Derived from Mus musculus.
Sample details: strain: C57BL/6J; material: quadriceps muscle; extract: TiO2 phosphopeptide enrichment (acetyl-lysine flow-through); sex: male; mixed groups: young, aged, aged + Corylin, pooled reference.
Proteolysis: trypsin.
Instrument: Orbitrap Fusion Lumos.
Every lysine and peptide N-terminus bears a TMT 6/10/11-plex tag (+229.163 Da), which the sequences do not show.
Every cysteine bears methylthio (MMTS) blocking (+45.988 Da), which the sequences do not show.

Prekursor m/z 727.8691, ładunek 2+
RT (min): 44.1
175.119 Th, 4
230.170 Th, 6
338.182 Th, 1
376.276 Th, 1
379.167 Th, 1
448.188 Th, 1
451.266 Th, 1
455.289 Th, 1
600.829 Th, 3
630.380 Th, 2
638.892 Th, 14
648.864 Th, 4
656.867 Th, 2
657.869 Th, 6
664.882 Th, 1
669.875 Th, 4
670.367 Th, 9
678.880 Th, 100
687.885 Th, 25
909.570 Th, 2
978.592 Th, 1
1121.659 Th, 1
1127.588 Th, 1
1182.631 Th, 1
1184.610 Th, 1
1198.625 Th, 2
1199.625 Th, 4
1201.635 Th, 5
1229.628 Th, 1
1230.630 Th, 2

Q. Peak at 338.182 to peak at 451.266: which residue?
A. Observed 113.084, residue mass 113.084, matched to leucine or isoleucine (L/I).

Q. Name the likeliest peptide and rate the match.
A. CS(ph)KTLYR
Confidence: 0.99

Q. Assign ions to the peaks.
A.
y1: 175.119
y2: 338.182
y3: 451.266
y5: 909.570
y5++: 455.289
b1: 379.167
y6-H3PO4: 978.592
b2-H3PO4: 448.188
b6-H3PO4: 1182.631
precursor-H3PO4++: 678.880
intact tag: 230.170

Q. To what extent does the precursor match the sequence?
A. The computed m/z is 727.8687; the error is therefore +0.6 ppm.

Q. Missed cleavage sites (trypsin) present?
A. Cleavage did not occur after K3; the total is 1.

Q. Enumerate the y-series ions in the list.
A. y1, y2, y3 and y5.

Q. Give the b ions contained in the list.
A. b1.